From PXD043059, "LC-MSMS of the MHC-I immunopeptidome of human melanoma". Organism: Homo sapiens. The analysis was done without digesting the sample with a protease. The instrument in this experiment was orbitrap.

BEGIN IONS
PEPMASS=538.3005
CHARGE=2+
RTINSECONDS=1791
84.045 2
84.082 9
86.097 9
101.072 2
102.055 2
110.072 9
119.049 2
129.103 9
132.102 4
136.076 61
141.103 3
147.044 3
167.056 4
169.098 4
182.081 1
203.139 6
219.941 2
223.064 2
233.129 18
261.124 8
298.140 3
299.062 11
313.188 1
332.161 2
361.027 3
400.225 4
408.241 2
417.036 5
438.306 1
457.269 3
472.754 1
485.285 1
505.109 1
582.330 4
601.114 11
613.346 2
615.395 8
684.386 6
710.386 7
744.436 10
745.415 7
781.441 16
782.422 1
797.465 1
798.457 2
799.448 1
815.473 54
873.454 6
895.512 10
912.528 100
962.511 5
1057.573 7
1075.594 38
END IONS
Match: YPAERKQAL
Match probability: 99%
Modifications: none; Molecular formula: C48H78N14O14; Intensity explained: 72%; Bonds covered: 6 of 8; Neutral mass: 1074.586 Da
Labelled peaks:
132.102 → y1
203.139 → y2
615.395 → y5
744.436 → y6
815.473 → y7
408.241 → y7(2+)
912.528 → y8
261.124 → b2
332.161 → b3
873.454 → b7
472.754 → b8(2+)
313.188 → y3-18
797.465 → y7-18
233.129 → a2
1075.594 → p
141.103 → internal PA-28
169.098 → internal PA
298.140 → internal PAE
485.285 → internal AERK
84.045 → imm. E-18
84.082 → imm. K-17
86.097 → imm. L/I
101.072 → imm. Q
102.055 → imm. E
136.076 → imm. Y